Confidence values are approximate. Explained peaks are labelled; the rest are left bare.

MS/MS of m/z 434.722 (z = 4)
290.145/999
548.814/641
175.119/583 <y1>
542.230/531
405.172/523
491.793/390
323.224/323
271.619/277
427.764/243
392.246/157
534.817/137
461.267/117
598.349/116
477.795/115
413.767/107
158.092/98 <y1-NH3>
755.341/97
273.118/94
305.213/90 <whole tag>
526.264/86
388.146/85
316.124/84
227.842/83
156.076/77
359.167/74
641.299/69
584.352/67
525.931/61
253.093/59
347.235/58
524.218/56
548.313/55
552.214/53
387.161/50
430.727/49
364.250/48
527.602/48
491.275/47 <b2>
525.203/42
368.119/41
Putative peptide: [TMTpro]-GEIEHHC[Carbamidomethyl]SGLHR - 45%; else anything else - 55%
Precursor neutral mass: 1734.859 Da

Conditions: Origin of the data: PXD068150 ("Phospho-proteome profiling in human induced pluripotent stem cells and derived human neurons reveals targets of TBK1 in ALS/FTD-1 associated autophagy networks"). Sample source (organism): Homo sapiens. Recorded for this sample: method: TMTpro 18-plex, Orbitrap HCD MS2. For digestion, trypsin was used. Fragmented using HCD.